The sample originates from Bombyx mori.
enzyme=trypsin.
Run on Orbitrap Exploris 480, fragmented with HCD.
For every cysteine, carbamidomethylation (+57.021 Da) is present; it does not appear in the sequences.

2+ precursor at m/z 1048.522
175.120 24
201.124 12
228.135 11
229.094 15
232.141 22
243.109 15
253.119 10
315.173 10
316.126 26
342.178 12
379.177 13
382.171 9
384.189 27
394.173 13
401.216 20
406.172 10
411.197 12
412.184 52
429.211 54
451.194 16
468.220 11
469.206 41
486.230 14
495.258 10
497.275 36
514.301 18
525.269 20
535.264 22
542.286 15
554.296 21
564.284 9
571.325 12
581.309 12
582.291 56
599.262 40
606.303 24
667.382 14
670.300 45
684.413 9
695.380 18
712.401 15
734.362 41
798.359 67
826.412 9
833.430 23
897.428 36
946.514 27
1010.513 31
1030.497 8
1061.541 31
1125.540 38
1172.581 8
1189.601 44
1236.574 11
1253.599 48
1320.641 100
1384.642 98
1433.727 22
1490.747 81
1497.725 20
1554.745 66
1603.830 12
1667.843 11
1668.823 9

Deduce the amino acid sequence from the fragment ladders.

The precursor's neutral mass is 2095.029 Da, given m/z 1048.522 and charge 2+.

y ions, from the C-terminus, starting at water plus a proton (19.018):
y1 175.120: +156.102 = R
y2 232.141: +57.021 = G
y3 379.177: +147.036 = M(+15.99)
y5 599.262: +220.085 = a gap that could be G + Y
y6 670.300: +71.038 = A
y7 798.359: +128.059 = Q
y8 897.428: +99.069 = V
y9 1010.513: +113.085 = L/I
y10 1125.540: +115.027 = D
y11 1253.599: +128.059 = Q
y12 1384.642: +131.043 = M
y13 1497.725: +113.083 = L/I
y14 1554.745: +57.020 = G
y15 1667.843: +113.098 = L/I
Step from the final y ion to the whole peptide (MH+): 428.19 = residues not identified by this step

Here is the b series, read from the N-terminus and starting from a proton (1.007):
b2 201.124: +200.117 = a gap that could be L/I + S, or T + V
b(n) 429.211: +228.087 = a gap that could be M + P, or N + N
b(n) 712.401: +283.190 = residues not identified by this step

Partial sequence: [200.117 Da][228.087 Da]LGLMQDLVQA[220.085 Da]M[+15.9949]GR. I and L are not distinguished.

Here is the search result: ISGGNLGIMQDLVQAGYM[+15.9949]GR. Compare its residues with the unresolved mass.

The gap of 200.117 is IS, calculated 200.116.
The gap of 228.087 is GGN, calculated 228.086.
The gap of 220.085 is GY, calculated 220.085.
The peptide's calculated mass is 2095.019 Da.

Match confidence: 99%
Annotation: 175.120 -> y1; 201.124 -> b2; 228.135 -> internal NL; 229.094 -> internal GGN; 232.141 -> y2; 316.126 -> internal SGGN; 342.178 -> internal GGNL; 379.177 -> y3; 401.216 -> a5; 411.197 -> b5-H2O; 412.184 -> b5-NH3; 429.211 -> b5; 525.269 -> b6-NH3; 535.264 -> y5-CH4SO; 581.309 -> b7-H2O; 582.291 -> b7-NH3; 599.262 -> y5; 606.303 -> y6-CH4SO; 670.300 -> y6; 695.380 -> b8-NH3; 712.401 -> b8; 734.362 -> y7-CH4SO; 798.359 -> y7; 826.412 -> b9-NH3; 833.430 -> y8-CH4SO; 897.428 -> y8; 946.514 -> y9-CH4SO; 1010.513 -> y9; 1061.541 -> y10-CH4SO; 1125.540 -> y10; 1189.601 -> y11-CH4SO; 1236.574 -> y11-NH3; 1253.599 -> y11; 1320.641 -> y12-CH4SO; 1384.642 -> y12; 1433.727 -> y13-CH4SO; 1490.747 -> y14-CH4SO; 1497.725 -> y13; 1554.745 -> y14; 1603.830 -> y15-CH4SO; 1667.843 -> y15